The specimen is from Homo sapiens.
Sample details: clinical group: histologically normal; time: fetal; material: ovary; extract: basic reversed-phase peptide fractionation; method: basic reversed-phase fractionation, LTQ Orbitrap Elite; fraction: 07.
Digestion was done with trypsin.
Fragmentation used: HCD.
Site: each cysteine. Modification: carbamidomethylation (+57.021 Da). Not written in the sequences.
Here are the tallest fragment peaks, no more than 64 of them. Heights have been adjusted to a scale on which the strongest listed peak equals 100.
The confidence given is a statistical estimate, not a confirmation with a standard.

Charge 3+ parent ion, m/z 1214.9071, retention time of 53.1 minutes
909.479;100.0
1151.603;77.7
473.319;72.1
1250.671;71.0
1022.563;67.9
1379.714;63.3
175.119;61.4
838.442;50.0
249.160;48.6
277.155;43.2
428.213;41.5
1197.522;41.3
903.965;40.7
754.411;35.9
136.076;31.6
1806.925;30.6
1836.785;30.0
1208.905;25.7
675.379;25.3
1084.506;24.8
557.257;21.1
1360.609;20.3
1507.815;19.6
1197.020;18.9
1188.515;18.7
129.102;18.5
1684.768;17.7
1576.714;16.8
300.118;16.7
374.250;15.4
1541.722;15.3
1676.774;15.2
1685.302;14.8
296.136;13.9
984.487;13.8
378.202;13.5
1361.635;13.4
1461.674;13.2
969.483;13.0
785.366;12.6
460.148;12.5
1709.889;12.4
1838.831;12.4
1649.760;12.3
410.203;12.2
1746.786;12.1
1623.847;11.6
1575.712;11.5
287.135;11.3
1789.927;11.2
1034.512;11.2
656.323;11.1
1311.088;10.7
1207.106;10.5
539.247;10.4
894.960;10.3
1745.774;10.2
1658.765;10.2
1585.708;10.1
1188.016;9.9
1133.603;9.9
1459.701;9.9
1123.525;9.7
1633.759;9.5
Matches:
1) YLTNAYSRDEFTNTCPSDKEVEIAYSDVAKR [0.99]
Formula: C157H240N42O56S
Mass error: +1.4 ppm
Explained intensity: 82%
Cleavages seen: 19 of 30
Protein match: Chloride intracellular channel protein 4 (CLIC4, Q9Y696)
Fragment assignments: 175.119 (y1); 374.250 (y3); 473.319 (y4); 675.379 (y6); 838.442 (y7); 909.479 (y8); 1022.563 (y9); 1151.603 (y10); 1250.671 (y11); 1379.714 (y12); 1507.815 (y13); 754.411 (y13++); 1806.925 (y16); 903.965 (y16++); 1034.512 (y18++); 277.155 (b2); 378.202 (b3); 969.483 (b8); 1084.506 (b9); 1360.609 (b11); 1461.674 (b12); 1575.712 (b13); 1836.785 (b15); 1197.020 (b20++); 1311.088 (b22++); 1585.708 (b27++); 1133.603 (y10-H2O); 894.960 (y16-H2O++); 1188.016 (b20-H2O++); 1188.515 (b20-NH3++); 249.160 (a2); 1208.905 (precursor-H2O+++); 287.135 (internal TNA); 300.118 (internal PSD); 428.213 (internal PSDK); 460.148 (internal CPSD); 557.257 (internal PSDKE); 656.323 (internal PSDKEV); 136.076 (immonium Y); 1197.522 (b20++ M+1); 1576.714 (b13 M+1)